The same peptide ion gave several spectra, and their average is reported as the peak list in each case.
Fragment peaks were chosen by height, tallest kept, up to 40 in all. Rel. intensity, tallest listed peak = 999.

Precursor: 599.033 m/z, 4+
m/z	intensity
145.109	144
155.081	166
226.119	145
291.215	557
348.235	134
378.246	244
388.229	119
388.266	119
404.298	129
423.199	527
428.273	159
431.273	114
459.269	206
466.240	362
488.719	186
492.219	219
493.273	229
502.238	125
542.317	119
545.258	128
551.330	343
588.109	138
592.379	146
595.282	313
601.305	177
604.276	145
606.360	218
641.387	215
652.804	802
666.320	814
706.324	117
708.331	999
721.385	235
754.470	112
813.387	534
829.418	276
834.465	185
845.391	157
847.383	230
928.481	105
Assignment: (itraq4)-TSPYDHMLPGAEHFAEYAGR
Confidence in the match: probable
Modifications: an iTRAQ 4-plex tag on the N-terminus | Formula: C104[13C]3H153N28[15N]O32S | Matched intensity: 54% | Order not shown by the fragments: T1-D5, G10-H13, Y17-R20
Matched peaks: 145.11 intact tag; 155.08 internal PG; 226.12 internal PGA; 423.20 b_6 2+; 466.24 y_4; 488.72 b_7 2+; 492.22 internal PGAEH; 545.26 b_8 2+; 595.28 y_5; 604.28 y_11 2+; 652.80 y_12 2+; 666.32 y_6; 708.33 b_5; 813.39 y_7; 845.39 b_6

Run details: Sample: Plasmodium falciparum. MS/MS fragmentation: HCD.